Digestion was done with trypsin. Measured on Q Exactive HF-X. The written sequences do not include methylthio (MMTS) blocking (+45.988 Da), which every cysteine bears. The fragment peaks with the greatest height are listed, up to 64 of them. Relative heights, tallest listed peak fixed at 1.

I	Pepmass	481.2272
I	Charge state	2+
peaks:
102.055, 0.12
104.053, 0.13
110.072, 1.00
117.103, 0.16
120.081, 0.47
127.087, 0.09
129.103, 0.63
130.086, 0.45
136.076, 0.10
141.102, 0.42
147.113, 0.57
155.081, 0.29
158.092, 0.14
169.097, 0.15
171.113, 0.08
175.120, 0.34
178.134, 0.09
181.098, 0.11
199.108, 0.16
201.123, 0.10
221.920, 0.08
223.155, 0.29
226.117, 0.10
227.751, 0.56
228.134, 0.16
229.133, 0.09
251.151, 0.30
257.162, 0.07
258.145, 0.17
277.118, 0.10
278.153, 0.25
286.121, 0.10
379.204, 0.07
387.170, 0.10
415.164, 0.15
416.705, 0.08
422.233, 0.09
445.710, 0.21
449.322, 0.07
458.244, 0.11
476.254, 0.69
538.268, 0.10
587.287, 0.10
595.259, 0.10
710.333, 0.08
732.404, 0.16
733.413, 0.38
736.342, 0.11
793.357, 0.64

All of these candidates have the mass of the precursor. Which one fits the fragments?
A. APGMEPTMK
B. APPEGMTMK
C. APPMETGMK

Which one? A, APGMEPTMK.

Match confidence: 99%
Peak assignments: [(102.055, "imm E"), (104.053, "imm M"), (129.103, "y1-H2O"), (130.086, "y1-NH3"), (141.102, "a2"), (147.113, "y1"), (169.097, "b2"), (226.117, "b3"), (278.153, "y2"), (286.121, "int PGM"), (379.204, "y3"), (415.164, "int PGME"), (445.710, "y8 2+"), (458.244, "y4-H2O"), (476.254, "y4"), (587.287, "y5-H2O"), (736.342, "y6"), (793.357, "y7")]